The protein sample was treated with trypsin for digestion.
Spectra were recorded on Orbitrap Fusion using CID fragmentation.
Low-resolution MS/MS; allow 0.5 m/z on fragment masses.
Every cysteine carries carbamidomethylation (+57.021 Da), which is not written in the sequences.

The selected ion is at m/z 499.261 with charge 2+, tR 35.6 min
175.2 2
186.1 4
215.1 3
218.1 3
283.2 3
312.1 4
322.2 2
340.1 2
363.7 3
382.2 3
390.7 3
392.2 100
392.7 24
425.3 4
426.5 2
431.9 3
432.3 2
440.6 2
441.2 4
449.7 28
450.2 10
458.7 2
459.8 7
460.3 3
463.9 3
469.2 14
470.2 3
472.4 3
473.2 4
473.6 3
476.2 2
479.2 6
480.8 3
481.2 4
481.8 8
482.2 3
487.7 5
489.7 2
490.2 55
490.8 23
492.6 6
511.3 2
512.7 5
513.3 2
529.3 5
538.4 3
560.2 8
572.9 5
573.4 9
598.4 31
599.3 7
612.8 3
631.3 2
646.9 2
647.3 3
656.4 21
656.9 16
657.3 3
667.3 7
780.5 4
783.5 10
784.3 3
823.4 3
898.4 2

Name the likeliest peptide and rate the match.
VDGKEFFR
Conf.: 99%
Close rivals: none

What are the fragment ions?
175.2 = y1 | 215.1 = b2 | 322.2 = y2 | 382.2 = b4-H2O | 392.2 = y6²⁺ | 449.7 = y7²⁺ | 469.2 = y3 | 470.2 = y3 iso1 | 490.2 = prec-H2O²⁺ | 511.3 = b5-H2O | 529.3 = b5 | 598.4 = y4 | 599.3 = y4 iso1 | 783.5 = y6 | 784.3 = y6 iso1 | 823.4 = b7 | 898.4 = y7

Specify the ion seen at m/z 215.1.
mz=215.1; ion=b2; description=the first 2 residues (VD), charge 1+

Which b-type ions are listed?
b2, b5 and b7.